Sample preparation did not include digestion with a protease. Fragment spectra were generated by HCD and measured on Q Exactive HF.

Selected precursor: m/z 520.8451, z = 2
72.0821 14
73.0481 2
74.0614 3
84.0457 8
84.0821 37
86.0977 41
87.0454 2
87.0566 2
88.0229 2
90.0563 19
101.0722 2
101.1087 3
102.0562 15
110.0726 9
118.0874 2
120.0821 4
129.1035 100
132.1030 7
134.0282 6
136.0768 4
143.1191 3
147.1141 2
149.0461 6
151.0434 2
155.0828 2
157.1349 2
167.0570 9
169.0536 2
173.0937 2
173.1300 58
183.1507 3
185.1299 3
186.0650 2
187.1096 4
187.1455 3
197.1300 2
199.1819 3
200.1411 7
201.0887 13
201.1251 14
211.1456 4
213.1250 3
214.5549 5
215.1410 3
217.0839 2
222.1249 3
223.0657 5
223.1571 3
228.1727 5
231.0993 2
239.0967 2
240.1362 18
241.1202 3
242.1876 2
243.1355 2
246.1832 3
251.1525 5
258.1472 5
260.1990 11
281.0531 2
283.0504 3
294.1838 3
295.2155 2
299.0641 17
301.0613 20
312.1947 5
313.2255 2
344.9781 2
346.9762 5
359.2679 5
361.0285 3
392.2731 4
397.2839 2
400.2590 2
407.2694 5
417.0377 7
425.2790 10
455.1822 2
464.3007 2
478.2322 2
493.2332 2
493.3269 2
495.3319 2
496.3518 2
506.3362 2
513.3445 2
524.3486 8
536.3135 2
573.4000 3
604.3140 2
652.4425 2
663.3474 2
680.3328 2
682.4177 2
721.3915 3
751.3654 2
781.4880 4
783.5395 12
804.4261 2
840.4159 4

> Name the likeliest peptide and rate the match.
KEPLTIVKL
Est. probability: 0.99

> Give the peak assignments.
132.1030 = y1+ | 260.1990 = y2+ | 359.2679 = y3+ | 573.4000 = y5+ | 783.5395 = y7+ | 392.2731 = y7++ | 258.1472 = b2+ | 682.4177 = b6+ | 781.4880 = b7+ | 242.1876 = y2-H2O+ | 240.1362 = b2-H2O+ | 241.1202 = b2-NH3+ | 101.1087 = a1+ | 294.1838 = int(PLT-H2O) | 312.1947 = int(PLT) | 425.2790 = int(PLTI) | 524.3486 = int(PLTIV) | 652.4425 = int(PLTIVK) | 72.0821 = Imm-V | 74.0614 = Imm-T | 84.0457 = Imm-E-H2O | 84.0821 = Imm-K-NH3 | 86.0977 = Imm-L/I | 102.0562 = Imm-E

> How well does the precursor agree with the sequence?
theoretical_mz=520.8393; error=+11.1 ppm.

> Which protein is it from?
tRNA-splicing endonuclease subunit Sen2 (TSEN2, Q8NCE0), residues 320 to 328.

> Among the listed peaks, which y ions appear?
y1, y2, y3, y5 and y7.

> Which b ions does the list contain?
b2, b6 and b7.